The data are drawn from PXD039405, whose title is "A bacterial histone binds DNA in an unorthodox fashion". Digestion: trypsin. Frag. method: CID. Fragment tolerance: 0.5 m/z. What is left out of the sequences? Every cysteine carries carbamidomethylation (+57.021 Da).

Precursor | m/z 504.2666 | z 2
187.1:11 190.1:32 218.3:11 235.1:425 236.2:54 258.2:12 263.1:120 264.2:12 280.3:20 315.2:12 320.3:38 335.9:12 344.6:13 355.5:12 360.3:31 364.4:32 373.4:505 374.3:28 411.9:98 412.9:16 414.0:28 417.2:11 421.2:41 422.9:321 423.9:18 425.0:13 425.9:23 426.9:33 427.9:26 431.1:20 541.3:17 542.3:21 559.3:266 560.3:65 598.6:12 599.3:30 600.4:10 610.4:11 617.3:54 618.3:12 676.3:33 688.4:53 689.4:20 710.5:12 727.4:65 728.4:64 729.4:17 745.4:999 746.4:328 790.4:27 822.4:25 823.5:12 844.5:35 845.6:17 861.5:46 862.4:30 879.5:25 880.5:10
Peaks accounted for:
- y3 +RAK, 374.3
- y5 +AN, 559.3
- y5²⁺, 280.3
- y6 +E, 688.4
- y7 +G, 745.4
- y7²⁺, 373.4
- y8²⁺ +V, 422.9
- b2 +YV, 263.1
- b3 +G, 320.3
- b7, 790.4
- b8 +A, 861.5
- y5-NH3, 542.3
- y7-H2O, 727.4
- b4-H2O, 431.1
- b6-NH3, 617.3
- a2, 235.1
- y5 M+1, 560.3
- b6-NH3 M+1, 618.3
- y6 M+1, 689.4
- y7 M+1, 746.4
- b8 M+1, 862.4
Leading candidate: YVGEANRAK
Confidence: 99%
Close rivals: -
Mods: none; Error: -0.9 ppm; From protein: Small ribosomal subunit protein uS4A (rpsD1, Q6MJ35); Observed mass: 1006.519 Da